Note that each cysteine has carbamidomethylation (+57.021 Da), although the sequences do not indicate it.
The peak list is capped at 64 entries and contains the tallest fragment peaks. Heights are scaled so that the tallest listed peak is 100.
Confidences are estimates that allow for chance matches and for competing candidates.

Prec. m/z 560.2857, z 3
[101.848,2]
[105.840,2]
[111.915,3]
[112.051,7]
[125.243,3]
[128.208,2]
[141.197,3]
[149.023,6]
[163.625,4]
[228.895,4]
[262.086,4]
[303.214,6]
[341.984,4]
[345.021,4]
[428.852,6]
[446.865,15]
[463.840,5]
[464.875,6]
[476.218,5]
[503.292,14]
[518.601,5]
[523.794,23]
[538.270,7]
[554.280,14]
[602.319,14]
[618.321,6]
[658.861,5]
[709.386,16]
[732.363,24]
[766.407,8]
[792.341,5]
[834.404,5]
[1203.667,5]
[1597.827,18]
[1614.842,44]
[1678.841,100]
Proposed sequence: M[Oxidation]NTLKETLNDAEKR, 99%
PTMs: oxidation on M1
Calculated mass: 1677.8356 Da
Mass error: -0.2 ppm
Matched intensity: 57%
Backbone bonds with an ion: 10 of 13
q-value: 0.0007
Protein match: Tropomyosin (A0A913Y901)
Species: Exaiptasia diaphana
Observed mass: 1677.835 Da
Annotated peaks:
262.09 b(2)
303.21 y(2)
476.22 b(4)
503.29 y(4)
538.27 y(9)++
554.28 precursor-H2O+++
602.32 y(10)++
618.32 y(5)
658.86 y(11)++
709.39 y(12)++
732.36 y(6)
766.41 y(13)++
834.40 b(7)
1678.84 precursor

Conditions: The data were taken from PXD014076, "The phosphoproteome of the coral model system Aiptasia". Taxon: Exaiptasia diaphana. Sample conditions: material: whole anemones; extract: TiO2 phosphopeptide enrichment after high pH fractionation. Cleavage enzyme: trypsin. Fragment m/z values are singly charged equivalents where a charge could be assigned, and as recorded otherwise.